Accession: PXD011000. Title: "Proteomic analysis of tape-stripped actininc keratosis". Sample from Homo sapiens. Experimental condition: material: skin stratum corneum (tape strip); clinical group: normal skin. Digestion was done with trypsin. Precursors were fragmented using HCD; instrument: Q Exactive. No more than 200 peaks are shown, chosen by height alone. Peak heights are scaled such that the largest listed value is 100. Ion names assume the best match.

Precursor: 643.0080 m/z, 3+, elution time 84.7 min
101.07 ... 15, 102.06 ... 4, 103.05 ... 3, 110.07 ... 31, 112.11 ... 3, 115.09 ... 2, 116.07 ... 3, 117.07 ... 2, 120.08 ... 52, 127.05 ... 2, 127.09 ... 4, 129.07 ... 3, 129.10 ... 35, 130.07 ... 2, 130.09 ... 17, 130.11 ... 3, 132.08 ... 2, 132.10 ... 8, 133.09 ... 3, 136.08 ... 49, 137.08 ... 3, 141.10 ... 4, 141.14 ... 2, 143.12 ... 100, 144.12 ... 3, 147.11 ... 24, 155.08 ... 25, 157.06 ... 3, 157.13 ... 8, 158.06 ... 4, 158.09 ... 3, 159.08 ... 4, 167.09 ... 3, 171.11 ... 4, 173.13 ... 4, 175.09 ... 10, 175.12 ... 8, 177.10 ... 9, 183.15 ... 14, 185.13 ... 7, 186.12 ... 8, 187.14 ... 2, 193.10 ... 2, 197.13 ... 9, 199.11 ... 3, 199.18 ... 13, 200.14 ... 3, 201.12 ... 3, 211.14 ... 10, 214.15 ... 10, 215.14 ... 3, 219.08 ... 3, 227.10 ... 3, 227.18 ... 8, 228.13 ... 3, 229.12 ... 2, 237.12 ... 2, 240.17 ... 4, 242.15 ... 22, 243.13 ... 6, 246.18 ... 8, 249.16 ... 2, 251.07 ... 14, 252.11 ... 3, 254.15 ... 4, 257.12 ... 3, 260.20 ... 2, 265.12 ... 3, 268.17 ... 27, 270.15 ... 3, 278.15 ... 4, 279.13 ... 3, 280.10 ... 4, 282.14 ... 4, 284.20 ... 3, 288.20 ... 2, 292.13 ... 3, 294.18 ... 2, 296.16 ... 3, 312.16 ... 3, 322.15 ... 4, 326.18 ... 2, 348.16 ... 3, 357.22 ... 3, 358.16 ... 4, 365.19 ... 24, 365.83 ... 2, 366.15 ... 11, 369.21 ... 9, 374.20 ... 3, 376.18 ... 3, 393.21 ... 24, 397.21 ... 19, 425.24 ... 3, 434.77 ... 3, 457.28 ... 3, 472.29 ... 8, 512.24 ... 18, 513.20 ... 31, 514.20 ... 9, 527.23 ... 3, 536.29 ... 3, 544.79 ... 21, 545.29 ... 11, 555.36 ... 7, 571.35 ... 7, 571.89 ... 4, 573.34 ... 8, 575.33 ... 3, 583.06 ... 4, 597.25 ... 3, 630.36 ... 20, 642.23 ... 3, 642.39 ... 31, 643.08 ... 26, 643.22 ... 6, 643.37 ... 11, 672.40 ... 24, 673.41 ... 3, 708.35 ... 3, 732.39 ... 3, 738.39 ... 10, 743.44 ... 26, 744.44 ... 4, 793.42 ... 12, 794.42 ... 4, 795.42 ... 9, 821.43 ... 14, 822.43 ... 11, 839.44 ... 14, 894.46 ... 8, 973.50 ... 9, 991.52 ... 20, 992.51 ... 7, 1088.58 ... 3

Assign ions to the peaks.
147.11  y1+ +K
246.18  y2+ +V
573.34  y5+ +AQQ
793.42  y7+ +YG
894.46  y8+ +T
991.52  y9+ +P
1088.58  y10+ +P
544.79  y10++
228.13  b2+ +IN
365.19  b3+ +H
575.33  b5+ +PL
738.39  b6+ +Y
839.44  b7+ +T
129.10  y1-H2O+
130.09  y1-NH3+
357.22  y3-NH3+
973.50  y9-H2O+
348.16  b3-NH3+
821.43  b7-H2O+
200.14  a2+
257.12  internal GAQ
278.15  internal TPP-H2O
292.13  internal YGA
296.16  internal TPP
397.21  internal TPPT
101.07  imm. Q
110.07  imm. H
136.08  imm. Y
130.11  y1-H2O+ 13C
137.08  imm. Y 13C
545.29  y10++ 13C
794.42  y7+ 13C
822.43  b7-H2O+ 13C
992.51  y9+ 13C

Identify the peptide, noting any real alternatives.
INHPLYTPPTYGAQQVK (0.99)

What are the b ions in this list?
b2, b3, b5, b6 and b7.

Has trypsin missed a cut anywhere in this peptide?
There are none.

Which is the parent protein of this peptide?
Very-long-chain enoyl-CoA reductase (TECR, Q9NZ01), residues 179 to 195.

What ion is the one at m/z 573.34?
The annotation at m/z 573.34 is y5+, which stands for the last 5 residues (AQQVK), charge 1+.